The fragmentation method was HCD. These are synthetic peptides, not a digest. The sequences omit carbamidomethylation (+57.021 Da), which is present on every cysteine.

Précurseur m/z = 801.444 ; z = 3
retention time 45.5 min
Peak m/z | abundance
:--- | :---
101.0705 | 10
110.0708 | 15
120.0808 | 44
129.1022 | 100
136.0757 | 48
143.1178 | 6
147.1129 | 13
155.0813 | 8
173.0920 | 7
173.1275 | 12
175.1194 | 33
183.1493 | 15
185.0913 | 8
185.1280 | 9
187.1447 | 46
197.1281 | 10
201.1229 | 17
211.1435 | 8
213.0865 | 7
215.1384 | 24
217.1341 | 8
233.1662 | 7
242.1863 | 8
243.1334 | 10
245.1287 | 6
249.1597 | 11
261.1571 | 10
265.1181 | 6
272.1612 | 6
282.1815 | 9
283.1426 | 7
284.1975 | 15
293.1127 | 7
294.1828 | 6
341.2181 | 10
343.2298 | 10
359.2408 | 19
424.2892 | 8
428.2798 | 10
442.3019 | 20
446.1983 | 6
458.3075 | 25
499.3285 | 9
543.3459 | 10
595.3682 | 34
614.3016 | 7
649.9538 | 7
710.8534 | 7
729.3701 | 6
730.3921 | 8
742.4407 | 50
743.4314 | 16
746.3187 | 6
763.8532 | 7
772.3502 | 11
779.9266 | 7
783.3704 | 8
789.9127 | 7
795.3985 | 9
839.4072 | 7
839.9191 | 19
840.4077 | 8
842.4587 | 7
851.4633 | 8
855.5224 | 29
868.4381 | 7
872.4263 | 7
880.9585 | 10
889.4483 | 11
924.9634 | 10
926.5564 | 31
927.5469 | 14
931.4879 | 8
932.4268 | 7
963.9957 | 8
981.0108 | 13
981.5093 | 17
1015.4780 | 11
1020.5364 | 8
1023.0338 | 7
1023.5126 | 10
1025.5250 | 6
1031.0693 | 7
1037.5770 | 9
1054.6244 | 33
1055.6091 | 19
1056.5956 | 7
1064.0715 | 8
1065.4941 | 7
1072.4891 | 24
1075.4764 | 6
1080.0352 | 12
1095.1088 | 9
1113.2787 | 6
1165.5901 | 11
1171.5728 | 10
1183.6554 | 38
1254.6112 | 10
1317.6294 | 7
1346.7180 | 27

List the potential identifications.
TIKVTVATNQYEQAIFHVAIR
How sure: firm
Runners-up: nothing close

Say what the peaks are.
101.0705 [immonium Q]; 110.0708 [immonium H]; 120.0808 [immonium F]; 136.0757 [immonium Y]; 155.0813 [AT-H2O internal]; 173.0920 [AT internal]; 173.1275 [VT-CO internal]; 175.1194 [y1]; 185.1280 [AI internal]; 187.1447 [a2]; 197.1281 [b2-H2O]; 201.1229 [VT internal]; 215.1384 [b2]; 233.1662 [IF-CO internal]; 242.1863 [IK internal]; 261.1571 [IF internal]; 265.1181 [YE-CO internal]; 272.1612 [TVA internal]; 284.1975 [VAI internal]; 293.1127 [YE internal]; 343.2298 [b3]; 359.2408 [y3]; 424.2892 [b4-H2O]; 442.3019 [b4]; 458.3075 [y4]; 543.3459 [b5]; 595.3682 [y5]; 729.3701 [y12-NH3^2+]; 742.4407 [y6]; 855.5224 [y7]; 880.9585 [y15^2+]; 926.5564 [y8]; 963.9957 [b17-H2O^2+]; 981.0108 [y17^2+]; 981.5093 [y17^2+ 13C]; 1037.5770 [y9-NH3]; 1054.6244 [y9]; 1056.5956 [b10]; 1183.6554 [y10]; 1346.7180 [y11]

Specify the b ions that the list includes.
b2, b3, b4, b5 and b10.